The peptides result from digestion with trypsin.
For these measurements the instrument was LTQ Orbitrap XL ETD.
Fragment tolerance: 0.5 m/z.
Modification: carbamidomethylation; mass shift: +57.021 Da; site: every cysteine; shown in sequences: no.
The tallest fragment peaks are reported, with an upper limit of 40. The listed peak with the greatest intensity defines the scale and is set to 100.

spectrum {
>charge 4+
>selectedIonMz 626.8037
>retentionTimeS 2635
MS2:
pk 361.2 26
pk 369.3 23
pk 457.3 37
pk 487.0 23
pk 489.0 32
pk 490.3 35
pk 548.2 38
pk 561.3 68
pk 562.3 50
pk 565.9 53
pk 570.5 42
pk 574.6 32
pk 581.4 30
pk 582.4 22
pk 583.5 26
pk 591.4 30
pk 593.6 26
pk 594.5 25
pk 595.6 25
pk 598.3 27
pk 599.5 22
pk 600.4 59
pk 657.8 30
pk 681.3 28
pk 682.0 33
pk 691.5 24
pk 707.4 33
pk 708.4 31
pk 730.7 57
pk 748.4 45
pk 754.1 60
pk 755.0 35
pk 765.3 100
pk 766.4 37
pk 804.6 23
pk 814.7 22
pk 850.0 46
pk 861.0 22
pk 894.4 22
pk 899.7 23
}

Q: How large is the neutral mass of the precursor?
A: 2503.186 Da, found by subtracting 1.00728 from the m/z and multiplying the difference by 4.

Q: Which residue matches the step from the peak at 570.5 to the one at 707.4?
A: The spacing comes out at 136.9. That corresponds to histidine (H), residue mass 137.1.

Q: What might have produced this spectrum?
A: DEAFAHLNREDDDVAVHIANPR - 0.99

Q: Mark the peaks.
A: y4 457.3 | y5 570.5 | y6 707.4 | y9^2 489.0 | y15^2 861.0 | y15^3 574.6 | y17^3 657.8 | y19^3 730.7 | y20^3 754.1 | b14^2 814.7 | b15^2 850.0 | b16^2 899.7 | y3-NH3 369.3

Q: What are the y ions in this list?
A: y4, y5, y6, y9, y15, y17, y19 and y20.

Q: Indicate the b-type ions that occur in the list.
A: b14, b15 and b16.

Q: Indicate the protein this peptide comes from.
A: phenylalanine--tRNA ligase (TCDM_04472, V5DHA5), residues 434 to 455.